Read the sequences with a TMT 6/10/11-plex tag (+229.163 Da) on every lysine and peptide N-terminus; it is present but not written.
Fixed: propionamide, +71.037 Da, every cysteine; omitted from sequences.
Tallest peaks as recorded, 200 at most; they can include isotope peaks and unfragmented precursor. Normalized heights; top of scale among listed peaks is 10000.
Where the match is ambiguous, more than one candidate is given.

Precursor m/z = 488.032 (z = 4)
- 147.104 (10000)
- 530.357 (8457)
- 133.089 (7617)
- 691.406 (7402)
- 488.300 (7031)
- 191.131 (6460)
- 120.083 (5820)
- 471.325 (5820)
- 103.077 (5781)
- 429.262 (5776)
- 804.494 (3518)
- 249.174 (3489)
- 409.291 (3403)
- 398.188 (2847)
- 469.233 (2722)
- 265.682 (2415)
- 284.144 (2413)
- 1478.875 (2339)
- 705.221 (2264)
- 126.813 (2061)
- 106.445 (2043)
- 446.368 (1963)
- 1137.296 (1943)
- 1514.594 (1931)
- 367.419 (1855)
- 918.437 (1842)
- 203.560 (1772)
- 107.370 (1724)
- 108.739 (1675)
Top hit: QYGIIPWNAFPGK
Estimated confidence: 90%
Close rivals: none found
Elemental formula: C89[13C]8H143N19[15N]2O21
Bonds covered: 3 of 12
Source protein: Neuronal membrane glycoprotein M6-b (Gpm6b, P35803)
Observed mass: 1948.099 Da
Order taken from the database: Q1-I4, P6-F10, P11-K13
Assignments: 530.357 (y3), 691.406 (b4), 120.083 (imm(F)), 804.494 (b5), 265.682 (y3^2)

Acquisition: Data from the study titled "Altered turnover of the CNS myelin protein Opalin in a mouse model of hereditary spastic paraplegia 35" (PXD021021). Species of origin: Mus musculus. Experimental condition: material: brain myelin; mixed conditions: wild type and FA2H knockout at 6, 13 and 17 months. The protease here was trypsin. Measurements were performed with LTQ Orbitrap Velos as the instrument. Fragments with a clear isotope pattern were recalculated as singly charged ions.